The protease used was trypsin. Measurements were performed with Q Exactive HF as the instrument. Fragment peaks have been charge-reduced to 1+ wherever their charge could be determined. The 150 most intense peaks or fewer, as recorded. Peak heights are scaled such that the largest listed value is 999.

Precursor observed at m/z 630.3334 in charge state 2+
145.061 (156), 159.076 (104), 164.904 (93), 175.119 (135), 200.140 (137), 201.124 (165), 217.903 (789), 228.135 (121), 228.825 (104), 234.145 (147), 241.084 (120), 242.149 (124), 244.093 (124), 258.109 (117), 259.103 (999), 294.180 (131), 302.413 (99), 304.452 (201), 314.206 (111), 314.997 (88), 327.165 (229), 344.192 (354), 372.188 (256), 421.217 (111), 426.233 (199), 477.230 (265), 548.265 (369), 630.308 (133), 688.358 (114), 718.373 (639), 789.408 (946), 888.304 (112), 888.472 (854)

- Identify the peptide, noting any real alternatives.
  1) SGNIVAGIANESK (secure)

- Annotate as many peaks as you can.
  b2 = 145.061 | int(NI-CO) = 200.140 | int(NI) = 228.135 | y2 = 234.145 | int(AGI) = 242.149 | int(NE) = 244.093 | b3 = 259.103 | a4 = 344.192 | b4 = 372.188 | y4 = 477.230 | y5 = 548.265 | y7 = 718.373 | y8 = 789.408 | y9 = 888.472

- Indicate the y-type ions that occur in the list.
  y2, y4, y5, y7, y8 and y9.

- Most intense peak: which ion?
  At m/z 259.103: b3, corresponding to the first 3 residues (SGN), charge 1+.

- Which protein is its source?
  GMP synthase [glutamine-hydrolyzing] (GMPS, P49915), residues 170 to 182.

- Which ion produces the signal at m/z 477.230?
  The ion observed at m/z 477.230 is y4. It represents the last 4 residues (NESK), charge 1+.